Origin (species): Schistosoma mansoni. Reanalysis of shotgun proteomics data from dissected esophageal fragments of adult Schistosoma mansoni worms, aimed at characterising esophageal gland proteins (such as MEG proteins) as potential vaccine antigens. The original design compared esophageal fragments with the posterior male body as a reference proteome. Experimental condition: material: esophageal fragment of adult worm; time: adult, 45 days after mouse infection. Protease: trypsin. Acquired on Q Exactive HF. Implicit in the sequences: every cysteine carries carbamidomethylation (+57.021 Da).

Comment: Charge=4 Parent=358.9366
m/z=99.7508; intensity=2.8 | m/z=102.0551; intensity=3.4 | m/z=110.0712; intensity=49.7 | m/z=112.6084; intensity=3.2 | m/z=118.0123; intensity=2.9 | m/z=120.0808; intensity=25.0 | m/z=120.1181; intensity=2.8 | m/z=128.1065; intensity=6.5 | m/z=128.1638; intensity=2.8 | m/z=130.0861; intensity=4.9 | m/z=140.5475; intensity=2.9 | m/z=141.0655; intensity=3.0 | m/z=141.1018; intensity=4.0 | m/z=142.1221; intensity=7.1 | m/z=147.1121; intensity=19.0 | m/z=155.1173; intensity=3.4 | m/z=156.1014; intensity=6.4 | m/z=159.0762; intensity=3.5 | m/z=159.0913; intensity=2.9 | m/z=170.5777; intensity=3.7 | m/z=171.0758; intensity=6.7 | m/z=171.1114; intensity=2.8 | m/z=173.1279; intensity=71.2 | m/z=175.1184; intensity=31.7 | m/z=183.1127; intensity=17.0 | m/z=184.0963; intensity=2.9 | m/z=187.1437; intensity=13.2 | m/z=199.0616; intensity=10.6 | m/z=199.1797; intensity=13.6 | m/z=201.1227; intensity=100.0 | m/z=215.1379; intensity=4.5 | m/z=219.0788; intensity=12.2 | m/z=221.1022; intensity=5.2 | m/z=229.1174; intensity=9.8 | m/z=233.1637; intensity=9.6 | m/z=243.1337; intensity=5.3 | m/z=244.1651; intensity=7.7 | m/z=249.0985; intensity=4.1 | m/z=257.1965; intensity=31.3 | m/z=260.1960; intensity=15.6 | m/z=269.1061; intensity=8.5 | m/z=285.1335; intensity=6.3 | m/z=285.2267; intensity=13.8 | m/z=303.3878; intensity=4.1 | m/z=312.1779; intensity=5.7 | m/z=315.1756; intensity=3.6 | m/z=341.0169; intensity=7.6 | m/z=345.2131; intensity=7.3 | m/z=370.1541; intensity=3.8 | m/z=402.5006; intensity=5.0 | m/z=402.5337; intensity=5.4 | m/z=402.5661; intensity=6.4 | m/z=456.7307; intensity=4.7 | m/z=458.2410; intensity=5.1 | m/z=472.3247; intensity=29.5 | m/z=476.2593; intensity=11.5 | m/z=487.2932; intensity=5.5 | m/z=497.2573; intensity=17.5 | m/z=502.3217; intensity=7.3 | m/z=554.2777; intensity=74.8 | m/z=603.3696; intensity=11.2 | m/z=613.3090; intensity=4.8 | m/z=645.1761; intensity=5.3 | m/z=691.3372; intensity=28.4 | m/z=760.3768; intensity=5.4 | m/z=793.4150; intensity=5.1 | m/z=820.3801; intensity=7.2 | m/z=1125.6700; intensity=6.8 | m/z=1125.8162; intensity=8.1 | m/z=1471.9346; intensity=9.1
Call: DLLTGLEHGGGAHR (0.99)
Explained intensity: 38%; Precursor neutral mass: 1431.717 Da
Identified fragments: 201.12 -> a2 | 554.28 -> y6 | 110.07 -> immonium H | 175.12 -> y1 | 691.34 -> y7 | 497.26 -> y5 | 229.12 -> b2 | 820.38 -> y8 | 312.18 -> y2 | 102.06 -> immonium E